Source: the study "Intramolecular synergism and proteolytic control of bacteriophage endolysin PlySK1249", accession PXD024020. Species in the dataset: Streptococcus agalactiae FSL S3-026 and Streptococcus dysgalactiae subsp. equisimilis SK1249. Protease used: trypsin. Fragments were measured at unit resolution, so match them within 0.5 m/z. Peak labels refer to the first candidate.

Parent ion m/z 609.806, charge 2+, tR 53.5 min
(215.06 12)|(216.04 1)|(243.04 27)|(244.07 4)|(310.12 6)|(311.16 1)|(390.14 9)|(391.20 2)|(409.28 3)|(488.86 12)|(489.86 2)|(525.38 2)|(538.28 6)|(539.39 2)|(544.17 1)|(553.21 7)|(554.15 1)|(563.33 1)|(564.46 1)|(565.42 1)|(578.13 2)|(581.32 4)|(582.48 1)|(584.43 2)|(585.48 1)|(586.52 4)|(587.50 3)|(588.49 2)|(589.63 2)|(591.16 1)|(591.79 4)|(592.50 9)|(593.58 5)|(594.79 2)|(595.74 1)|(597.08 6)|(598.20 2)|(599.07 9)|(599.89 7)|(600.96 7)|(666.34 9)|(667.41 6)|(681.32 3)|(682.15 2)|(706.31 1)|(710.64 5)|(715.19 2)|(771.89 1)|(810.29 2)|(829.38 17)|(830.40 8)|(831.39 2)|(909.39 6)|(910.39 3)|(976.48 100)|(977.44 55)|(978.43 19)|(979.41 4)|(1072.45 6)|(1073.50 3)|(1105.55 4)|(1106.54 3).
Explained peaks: a2 at 215.06, b2 at 243.04, y2 at 310.12, b3 at 390.14, y3 at 409.28, y7^2+ at 488.86, y4 at 538.28, y4 isotope at 539.39, b4 at 553.21, b4 isotope at 554.15, y5 at 666.34, b5 at 681.32, b6 at 810.29, y6 at 829.38, y6 isotope at 830.40, b7 at 909.39, b7 isotope at 910.39, y7 at 976.48, y7 isotope at 977.44, b8 at 1072.45, b8 isotope at 1073.50, y8 at 1105.55, y8 isotope at 1106.54
Putative peptide: IEFYQEVYK (very high)
PTMs: none | Elemental formula: C59H83N11O17 | Matched intensity: 70% | Cleavages seen: 8 of 8 | Stretches of unproven order: none